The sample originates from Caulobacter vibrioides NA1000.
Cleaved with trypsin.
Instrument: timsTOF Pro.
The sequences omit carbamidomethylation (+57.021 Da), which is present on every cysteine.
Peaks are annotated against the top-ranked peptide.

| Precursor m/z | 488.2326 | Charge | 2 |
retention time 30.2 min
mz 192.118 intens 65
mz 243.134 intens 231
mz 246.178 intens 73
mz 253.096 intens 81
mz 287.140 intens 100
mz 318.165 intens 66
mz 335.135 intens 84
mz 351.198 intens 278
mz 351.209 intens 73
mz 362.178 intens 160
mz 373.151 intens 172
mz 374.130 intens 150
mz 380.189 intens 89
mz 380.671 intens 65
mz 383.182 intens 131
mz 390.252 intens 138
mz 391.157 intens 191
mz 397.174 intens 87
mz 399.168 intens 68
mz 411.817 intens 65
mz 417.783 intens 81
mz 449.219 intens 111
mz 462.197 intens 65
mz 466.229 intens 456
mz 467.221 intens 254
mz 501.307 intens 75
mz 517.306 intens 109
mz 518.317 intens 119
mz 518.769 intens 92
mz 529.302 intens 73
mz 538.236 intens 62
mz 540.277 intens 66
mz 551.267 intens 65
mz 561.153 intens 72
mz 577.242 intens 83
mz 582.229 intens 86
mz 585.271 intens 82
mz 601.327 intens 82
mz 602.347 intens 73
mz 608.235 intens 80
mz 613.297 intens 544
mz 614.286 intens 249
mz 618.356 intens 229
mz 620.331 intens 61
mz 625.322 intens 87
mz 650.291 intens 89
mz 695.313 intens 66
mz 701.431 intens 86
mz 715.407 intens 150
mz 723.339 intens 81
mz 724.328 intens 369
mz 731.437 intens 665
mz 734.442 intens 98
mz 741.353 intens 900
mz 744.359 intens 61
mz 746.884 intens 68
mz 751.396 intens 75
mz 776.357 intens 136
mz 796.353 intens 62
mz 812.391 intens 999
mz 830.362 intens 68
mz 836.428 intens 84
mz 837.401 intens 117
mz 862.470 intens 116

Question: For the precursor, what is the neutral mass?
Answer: It is 974.451 Da, since (m/z − 1.00728) × 2 gives that value.

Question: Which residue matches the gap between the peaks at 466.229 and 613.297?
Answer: Delta = 147.068; match: phenylalanine (F) (residue mass 147.068).

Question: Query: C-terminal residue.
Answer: Lysine (K).

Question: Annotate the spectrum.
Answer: 351.198 (y3), 362.178 (y6-H2O^2), 391.157 (int QFD), 462.197 (int AQFD), 466.229 (y4), 608.235 (b5-NH3), 613.297 (y5), 723.339 (y6-H2O), 724.328 (y6-NH3), 741.353 (y6), 812.391 (y7)

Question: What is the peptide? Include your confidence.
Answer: YAQFDFGK [firm, 99%]

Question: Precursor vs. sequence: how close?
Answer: The deviation from the calculated m/z of 488.2322 is +0.9 ppm.

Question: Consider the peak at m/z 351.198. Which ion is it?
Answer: m/z 351.198 = y3; the last 3 residues (FGK), charge 1+.

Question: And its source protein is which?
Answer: N-acetyl-glucosamine/N-acetyl-chitin oligosaccharide outer membrane transporter nagA (nagA, A0A0H3C6W8), residues 459 to 466.